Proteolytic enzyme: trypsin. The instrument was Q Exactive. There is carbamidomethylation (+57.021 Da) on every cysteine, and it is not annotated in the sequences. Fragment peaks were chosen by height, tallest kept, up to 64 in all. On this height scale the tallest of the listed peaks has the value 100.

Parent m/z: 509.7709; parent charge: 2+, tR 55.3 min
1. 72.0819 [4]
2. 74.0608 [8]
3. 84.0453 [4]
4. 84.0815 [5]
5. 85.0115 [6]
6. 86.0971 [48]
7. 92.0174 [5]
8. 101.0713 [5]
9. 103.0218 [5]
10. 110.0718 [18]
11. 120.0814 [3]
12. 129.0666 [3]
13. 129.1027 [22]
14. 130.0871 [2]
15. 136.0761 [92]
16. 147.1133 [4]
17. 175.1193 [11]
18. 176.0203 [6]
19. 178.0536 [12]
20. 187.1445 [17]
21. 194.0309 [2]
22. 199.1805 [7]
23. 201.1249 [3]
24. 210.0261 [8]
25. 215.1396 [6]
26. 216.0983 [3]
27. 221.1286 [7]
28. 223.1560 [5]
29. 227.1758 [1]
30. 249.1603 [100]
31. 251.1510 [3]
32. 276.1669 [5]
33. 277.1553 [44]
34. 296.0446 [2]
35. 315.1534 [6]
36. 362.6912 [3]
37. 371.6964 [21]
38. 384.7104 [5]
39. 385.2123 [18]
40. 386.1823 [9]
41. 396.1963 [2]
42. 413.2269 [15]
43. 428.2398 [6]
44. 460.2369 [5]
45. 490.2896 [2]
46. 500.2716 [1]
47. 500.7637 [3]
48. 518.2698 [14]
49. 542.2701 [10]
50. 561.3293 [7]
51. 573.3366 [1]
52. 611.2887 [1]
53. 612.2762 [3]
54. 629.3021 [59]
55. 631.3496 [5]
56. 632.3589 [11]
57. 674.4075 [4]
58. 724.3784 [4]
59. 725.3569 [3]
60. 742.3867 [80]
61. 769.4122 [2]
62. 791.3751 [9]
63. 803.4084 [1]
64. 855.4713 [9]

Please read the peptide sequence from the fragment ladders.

The neutral mass of the precursor (m/z 509.7709, 2+) is 1017.527 Da.

Starting from water plus a proton (19.018), the y series reads from the C-terminus:
y1 175.1193: +156.1015 = R
y2 276.1669: +101.0476 = T
y3 413.2269: +137.0600 = H
y4 542.2701: +129.0432 = E
y5 629.3021: +87.0320 = S
y6 742.3867: +113.0846 = L/I
y7 855.4713: +113.0846 = L/I
What remains between the final y ion and the whole peptide (MH+)? 163.06 = Y

The peptide YLLSEHTR is the match, with a theoretical mass of 1017.524 Da. The masses do not tell L from I, so that choice is not read from the ladders.

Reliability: 0.99
Peak assignments:
175.12,y(1)
276.17,y(2)
413.23,y(3)
542.27,y(4)
629.30,y(5)
315.15,y(5)++
742.39,y(6)
371.70,y(6)++
855.47,y(7)
428.24,y(7)++
277.16,b(2)
396.20,y(3)-NH3
611.29,y(5)-H2O
612.28,y(5)-NH3
724.38,y(6)-H2O
362.69,y(6)-H2O++
725.36,b(6)-H2O
249.16,a(2)
500.76,prec-H2O++
199.18,internal-LL-CO
201.12,internal-LS
227.18,internal-LL
74.06,T immonium
84.05,E-H2O immonium
86.10,L/I immonium
110.07,H immonium
136.08,Y immonium